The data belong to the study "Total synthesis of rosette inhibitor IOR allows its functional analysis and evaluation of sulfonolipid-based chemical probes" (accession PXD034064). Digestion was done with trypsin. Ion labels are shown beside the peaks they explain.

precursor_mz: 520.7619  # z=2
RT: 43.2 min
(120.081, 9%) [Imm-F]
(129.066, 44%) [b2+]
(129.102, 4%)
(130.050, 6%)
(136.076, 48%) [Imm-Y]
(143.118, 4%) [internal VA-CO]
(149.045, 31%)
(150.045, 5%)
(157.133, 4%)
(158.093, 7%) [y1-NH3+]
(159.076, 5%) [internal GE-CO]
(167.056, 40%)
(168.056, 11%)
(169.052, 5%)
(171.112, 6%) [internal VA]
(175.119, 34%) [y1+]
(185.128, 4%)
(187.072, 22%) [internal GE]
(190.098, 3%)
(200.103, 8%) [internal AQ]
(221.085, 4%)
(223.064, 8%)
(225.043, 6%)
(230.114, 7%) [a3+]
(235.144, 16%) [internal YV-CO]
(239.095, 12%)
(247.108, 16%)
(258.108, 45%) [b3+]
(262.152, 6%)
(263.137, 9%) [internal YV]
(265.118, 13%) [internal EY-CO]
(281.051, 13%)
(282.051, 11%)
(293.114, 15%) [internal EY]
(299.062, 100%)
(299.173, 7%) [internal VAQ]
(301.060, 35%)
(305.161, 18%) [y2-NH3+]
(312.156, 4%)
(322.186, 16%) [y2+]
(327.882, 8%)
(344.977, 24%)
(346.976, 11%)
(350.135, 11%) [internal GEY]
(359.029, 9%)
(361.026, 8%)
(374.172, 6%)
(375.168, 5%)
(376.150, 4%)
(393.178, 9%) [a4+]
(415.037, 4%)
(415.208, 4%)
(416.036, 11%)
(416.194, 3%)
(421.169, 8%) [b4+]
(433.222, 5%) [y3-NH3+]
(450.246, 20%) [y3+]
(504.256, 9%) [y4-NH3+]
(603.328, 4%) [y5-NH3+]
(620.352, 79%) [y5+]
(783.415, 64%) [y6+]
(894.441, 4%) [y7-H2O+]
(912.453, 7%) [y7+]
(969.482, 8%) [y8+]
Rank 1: AGEYVAQFR, very strong
Elemental formula: C47H69N13O14
Calculated mass: 1039.5087 Da
Explained intensity: 57%
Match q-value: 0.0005
Protein: Proliferation-associated protein 2G4 (PTSG_06665, F2UFN0)
Position in protein: 308-316
Precursor neutral mass: 1039.509 Da
Stretches of unproven order: V5-A6